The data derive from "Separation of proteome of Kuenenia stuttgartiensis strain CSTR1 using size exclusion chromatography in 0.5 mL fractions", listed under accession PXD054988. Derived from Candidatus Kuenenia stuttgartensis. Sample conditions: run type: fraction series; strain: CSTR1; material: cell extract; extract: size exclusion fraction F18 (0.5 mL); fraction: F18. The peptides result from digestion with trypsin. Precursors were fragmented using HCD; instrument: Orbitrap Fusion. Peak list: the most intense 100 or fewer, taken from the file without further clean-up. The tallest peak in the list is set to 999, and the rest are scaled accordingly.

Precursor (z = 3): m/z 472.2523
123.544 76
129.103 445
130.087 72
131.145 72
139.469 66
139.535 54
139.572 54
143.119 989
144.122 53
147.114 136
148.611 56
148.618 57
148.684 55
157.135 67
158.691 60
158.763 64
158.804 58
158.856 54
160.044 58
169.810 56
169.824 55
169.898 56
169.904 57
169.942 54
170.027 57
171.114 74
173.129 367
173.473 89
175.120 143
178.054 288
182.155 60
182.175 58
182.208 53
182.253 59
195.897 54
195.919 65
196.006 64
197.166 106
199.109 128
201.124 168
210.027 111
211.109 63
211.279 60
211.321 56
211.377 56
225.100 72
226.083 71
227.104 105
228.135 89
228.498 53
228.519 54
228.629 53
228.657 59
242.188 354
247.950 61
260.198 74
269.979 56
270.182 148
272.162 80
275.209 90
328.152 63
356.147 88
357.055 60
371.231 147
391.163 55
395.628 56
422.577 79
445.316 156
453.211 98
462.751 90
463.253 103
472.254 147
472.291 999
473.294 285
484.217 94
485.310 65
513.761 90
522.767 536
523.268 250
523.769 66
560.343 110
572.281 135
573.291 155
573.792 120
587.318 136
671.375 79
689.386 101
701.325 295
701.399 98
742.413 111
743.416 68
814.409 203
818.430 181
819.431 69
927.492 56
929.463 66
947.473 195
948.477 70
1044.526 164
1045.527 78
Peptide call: (cam)-IVTPEEEDGLKK (85%)
Modified residues: carbamidomethylation on the N-terminus; Elemental formula: C61H103N15O23; Monoisotopic mass: 1413.7351 Da; Precursor error: -0.0 ppm; Explained intensity: 43%; Taxon: Kuenenia stuttgartiensis
Peak assignments:
* 129.103 = y1-H2O
* 130.087 = y1-NH3
* 143.119 = a1
* 144.122 = a1 M+1
* 147.114 = y1
* 171.114 = b1
* 242.188 = a2
* 270.182 = b2
* 272.162 = y5-NH3^2
* 275.209 = y2
* 328.152 = internal-TPE
* 356.147 = internal-PEE
* 371.231 = b3
* 445.316 = y4
* 472.254 = prec^3
* 513.761 = y9-H2O^2
* 522.767 = y9^2
* 523.268 = y9^2 M+1
* 523.769 = y9^2 M+2
* 560.343 = y5
* 573.291 = y10^2
* 573.792 = y10^2 M+1
* 671.375 = y6-H2O
* 689.386 = y6
* 818.430 = y7
* 819.431 = y7 M+1
* 929.463 = y8-H2O
* 947.473 = y8
* 948.477 = y8 M+1
* 1044.526 = y9
* 1045.527 = y9 M+1